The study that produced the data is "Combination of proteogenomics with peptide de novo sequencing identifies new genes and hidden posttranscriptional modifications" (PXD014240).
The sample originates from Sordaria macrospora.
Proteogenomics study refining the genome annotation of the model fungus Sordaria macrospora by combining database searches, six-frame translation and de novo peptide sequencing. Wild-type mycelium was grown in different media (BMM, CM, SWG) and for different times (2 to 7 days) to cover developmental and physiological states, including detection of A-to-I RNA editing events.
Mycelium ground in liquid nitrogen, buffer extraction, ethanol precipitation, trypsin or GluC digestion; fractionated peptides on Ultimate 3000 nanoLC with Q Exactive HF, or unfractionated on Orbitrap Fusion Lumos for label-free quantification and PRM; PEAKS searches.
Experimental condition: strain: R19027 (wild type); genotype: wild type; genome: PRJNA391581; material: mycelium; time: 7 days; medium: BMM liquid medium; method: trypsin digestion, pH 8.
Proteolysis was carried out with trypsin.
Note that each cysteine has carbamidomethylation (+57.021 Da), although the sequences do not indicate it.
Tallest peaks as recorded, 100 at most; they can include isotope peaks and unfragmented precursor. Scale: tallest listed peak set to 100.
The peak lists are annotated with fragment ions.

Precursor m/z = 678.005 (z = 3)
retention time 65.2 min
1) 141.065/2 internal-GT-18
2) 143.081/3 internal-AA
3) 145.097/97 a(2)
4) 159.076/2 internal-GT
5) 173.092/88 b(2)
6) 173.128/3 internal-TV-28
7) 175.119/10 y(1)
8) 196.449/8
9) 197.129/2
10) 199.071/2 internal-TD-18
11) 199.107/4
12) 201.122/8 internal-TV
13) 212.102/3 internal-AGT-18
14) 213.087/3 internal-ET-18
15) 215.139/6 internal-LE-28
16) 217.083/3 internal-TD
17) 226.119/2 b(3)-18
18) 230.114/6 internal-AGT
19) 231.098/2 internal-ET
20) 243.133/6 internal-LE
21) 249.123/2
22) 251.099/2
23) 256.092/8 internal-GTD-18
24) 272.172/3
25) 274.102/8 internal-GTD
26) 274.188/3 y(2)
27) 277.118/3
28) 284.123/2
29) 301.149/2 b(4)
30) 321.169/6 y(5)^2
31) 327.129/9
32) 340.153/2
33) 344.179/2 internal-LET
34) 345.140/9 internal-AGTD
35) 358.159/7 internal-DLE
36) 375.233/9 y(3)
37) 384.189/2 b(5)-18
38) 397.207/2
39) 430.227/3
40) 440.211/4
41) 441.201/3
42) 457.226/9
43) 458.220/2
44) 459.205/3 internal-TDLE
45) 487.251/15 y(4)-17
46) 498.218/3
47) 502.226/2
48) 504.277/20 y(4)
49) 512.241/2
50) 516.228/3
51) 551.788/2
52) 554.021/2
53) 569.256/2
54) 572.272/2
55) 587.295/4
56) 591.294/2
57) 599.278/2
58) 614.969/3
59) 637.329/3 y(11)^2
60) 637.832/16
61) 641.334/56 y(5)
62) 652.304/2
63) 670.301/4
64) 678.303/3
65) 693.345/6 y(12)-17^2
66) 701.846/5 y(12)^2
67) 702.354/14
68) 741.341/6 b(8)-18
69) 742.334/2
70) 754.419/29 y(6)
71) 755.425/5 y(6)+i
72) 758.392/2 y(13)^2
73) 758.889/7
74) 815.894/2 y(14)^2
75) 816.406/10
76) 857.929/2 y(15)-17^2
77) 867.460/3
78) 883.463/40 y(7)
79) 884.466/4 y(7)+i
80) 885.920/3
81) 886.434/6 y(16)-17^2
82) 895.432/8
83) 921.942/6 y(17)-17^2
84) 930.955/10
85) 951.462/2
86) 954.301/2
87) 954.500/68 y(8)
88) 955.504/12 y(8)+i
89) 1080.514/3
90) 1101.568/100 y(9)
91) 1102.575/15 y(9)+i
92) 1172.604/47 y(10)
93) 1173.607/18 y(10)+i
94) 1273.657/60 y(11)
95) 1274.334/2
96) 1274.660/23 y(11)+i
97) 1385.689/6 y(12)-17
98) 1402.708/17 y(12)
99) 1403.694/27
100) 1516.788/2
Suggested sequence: TAAGTDLETAFAEIHETVR
Assignment confidence: 98%
Explained intensity: 81% | Protein: SUN domain-containing protein (SMACR_01167, A0A8S8ZGP4) | Residues: 159-177 | Measured neutral mass: 2030.993 Da | Order not fixed by the main ion series: T1-A2, A3-G4